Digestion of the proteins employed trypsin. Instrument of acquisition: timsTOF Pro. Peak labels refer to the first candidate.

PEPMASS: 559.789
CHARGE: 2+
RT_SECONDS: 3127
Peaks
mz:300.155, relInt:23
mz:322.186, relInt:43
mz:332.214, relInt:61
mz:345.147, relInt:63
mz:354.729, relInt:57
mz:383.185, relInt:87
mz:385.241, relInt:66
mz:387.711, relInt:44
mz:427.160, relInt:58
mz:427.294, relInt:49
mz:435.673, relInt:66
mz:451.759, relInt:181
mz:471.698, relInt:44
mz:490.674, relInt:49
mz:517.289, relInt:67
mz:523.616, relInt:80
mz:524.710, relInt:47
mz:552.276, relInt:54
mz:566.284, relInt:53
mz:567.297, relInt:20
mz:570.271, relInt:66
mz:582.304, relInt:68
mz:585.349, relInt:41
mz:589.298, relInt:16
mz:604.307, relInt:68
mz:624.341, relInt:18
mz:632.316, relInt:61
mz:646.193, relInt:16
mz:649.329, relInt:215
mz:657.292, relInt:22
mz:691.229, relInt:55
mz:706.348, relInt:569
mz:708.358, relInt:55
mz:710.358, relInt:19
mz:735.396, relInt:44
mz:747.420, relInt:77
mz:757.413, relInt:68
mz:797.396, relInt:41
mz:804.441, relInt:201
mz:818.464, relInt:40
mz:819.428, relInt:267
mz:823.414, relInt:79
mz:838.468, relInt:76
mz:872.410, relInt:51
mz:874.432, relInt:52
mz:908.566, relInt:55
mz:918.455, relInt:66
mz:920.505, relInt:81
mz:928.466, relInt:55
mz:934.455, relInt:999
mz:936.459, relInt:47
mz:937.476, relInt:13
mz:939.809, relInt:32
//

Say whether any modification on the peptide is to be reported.
No, nothing to report.

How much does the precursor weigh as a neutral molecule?
1117.563 Da; that is (m/z − 1.00728) times 2.

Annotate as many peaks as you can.
300.155 (b3), 322.186 (y2), 552.276 (y4), 649.329 (y5), 706.348 (y6), 797.396 (b8), 819.428 (y7), 934.455 (y8)

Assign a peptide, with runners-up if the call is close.
AIDLGPTEFR (confidence 99%)

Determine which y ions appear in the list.
y2, y4, y5, y6, y7 and y8.

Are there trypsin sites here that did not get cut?
No.

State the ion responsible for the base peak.
Ion y8 is the peak at m/z 934.455: the last 8 residues (DLGPTEFR), charge 1+.

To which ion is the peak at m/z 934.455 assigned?
m/z: 934.455 | Ion: y8 | Description: the last 8 residues (DLGPTEFR), charge 1+